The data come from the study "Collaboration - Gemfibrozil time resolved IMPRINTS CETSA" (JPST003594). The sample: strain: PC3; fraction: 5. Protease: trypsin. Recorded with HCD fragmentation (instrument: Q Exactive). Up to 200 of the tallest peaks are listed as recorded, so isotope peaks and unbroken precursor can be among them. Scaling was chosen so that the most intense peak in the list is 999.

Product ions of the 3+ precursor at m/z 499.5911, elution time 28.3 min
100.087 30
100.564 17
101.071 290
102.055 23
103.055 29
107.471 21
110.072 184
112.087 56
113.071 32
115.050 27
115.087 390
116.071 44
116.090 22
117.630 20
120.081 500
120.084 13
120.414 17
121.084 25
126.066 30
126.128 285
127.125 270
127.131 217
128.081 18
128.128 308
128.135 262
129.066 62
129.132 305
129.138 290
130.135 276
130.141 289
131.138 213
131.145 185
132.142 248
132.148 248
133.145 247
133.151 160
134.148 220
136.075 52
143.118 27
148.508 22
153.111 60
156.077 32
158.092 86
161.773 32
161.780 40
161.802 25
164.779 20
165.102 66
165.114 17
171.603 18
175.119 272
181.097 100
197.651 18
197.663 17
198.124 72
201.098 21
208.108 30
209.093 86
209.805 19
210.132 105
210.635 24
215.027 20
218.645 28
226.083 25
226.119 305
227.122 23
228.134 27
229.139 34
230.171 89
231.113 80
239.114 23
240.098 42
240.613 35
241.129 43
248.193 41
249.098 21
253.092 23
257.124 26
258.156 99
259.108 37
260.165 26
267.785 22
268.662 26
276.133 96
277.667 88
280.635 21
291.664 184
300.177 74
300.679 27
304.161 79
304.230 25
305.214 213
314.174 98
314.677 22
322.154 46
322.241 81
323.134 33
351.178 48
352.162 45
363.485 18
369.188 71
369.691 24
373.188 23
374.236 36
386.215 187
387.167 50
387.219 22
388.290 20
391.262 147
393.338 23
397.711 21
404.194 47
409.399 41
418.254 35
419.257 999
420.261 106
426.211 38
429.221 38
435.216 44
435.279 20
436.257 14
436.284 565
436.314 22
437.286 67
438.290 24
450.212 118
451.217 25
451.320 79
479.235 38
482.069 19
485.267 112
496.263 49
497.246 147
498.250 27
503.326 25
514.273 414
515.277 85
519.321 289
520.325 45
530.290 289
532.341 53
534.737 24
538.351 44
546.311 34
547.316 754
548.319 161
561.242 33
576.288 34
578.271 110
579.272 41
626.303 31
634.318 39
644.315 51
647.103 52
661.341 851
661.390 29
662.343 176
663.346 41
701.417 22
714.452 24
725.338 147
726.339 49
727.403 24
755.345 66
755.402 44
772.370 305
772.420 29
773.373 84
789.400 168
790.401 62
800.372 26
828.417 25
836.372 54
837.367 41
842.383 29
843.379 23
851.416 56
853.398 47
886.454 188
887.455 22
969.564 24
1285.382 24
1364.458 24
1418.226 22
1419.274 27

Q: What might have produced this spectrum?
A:
  (tmtpro)-NQPQFQQM(ox)R [very high]

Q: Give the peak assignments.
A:
* 101.071 = Q immonium
* 112.087 = R-NH3 immonium
* 120.081 = F immonium
* 121.084 = F immonium 13C
* 126.128 = tag reporter
* 127.125 = tag reporter
* 127.131 = tag reporter
* 128.128 = tag reporter
* 128.135 = tag reporter
* 129.132 = tag reporter
* 129.138 = tag reporter
* 130.135 = tag reporter
* 130.141 = tag reporter
* 131.138 = tag reporter
* 131.145 = tag reporter
* 132.142 = tag reporter
* 132.148 = tag reporter
* 133.145 = tag reporter
* 133.151 = tag reporter
* 134.148 = tag reporter
* 158.092 = y(1)-NH3
* 175.119 = y(1)
* 258.156 = y(2)-CH4SO
* 305.214 = tag ion
* 322.154 = y(2)
* 373.188 = PQF internal
* 386.215 = y(3)-CH4SO
* 387.219 = y(3)-CH4SO 13C
* 391.262 = a(1)
* 404.194 = QFQ internal
* 419.257 = b(1)
* 420.261 = b(1) 13C
* 450.212 = y(3)
* 451.217 = y(3) 13C
* 514.273 = y(4)-CH4SO
* 515.277 = y(4)-CH4SO 13C
* 519.321 = a(2)
* 520.325 = a(2) 13C
* 530.290 = b(2)-NH3
* 547.316 = b(2)
* 548.319 = b(2) 13C
* 561.242 = y(4)-NH3
* 578.271 = y(4)
* 579.272 = y(4) 13C
* 661.341 = y(5)-CH4SO
* 662.343 = y(5)-CH4SO 13C
* 663.346 = y(5)-CH4SO 13C2
* 725.338 = y(5)
* 726.339 = y(5) 13C
* 755.402 = b(4)-NH3
* 772.420 = b(4)
* 789.400 = y(6)-CH4SO
* 790.401 = y(6)-CH4SO 13C
* 836.372 = y(6)-NH3
* 853.398 = y(6)
* 886.454 = y(7)-CH4SO
* 887.455 = y(7)-CH4SO 13C

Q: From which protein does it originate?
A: UV excision repair protein RAD23 homolog B (RAD23B, P54727), residues 281 to 289.

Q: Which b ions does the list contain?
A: b1, b2 and b4.

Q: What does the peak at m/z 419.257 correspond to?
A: Identity of m/z 419.257: b(1) - the first residue (N), charge 1+.